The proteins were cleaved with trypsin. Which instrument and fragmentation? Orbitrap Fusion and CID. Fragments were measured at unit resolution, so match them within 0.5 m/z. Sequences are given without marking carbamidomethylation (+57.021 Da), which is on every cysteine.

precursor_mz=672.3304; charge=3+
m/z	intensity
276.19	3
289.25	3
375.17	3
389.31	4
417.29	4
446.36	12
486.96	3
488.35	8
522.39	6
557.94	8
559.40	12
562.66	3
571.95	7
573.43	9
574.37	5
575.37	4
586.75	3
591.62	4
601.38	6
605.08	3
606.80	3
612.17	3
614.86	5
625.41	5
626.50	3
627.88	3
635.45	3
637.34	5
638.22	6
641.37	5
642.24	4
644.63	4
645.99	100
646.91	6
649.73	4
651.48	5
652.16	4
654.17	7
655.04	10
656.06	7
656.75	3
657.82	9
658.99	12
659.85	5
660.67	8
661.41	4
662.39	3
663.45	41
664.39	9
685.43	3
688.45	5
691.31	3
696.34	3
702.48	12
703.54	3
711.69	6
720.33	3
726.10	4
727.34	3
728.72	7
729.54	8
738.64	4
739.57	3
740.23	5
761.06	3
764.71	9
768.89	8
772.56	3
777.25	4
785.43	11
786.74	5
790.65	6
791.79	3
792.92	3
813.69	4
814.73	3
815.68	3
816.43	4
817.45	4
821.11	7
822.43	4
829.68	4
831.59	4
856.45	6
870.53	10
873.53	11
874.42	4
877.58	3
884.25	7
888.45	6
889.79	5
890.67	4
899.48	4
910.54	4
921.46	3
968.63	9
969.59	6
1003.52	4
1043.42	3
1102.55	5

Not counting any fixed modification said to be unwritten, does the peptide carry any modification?
No, none to report.

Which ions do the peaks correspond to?
y2+ +TR (276.19) | y3+ +L (389.31) | y4+ +G (446.36) | y5+ +I (559.40) | y6+ +E (688.45) | y7+ +Q (816.43) | y8+ +G (873.53) | b9+ (1043.42) | b16++ (870.53) | y12-H2O++ (663.45) | b7+ or b14++ (785.43) | y8+ isotope (874.42)

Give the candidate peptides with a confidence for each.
{"GHESCTLEEVGQEIGLTR": "99%"}

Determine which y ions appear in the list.
y2, y3, y4, y5, y6, y7 and y8.

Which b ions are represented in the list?
b9 and b16.

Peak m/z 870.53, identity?
That peak, m/z 870.53, is b16++: the first 16 residues (GHESCTLEEVGQEIGL), charge 2+.

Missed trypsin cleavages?
Zero.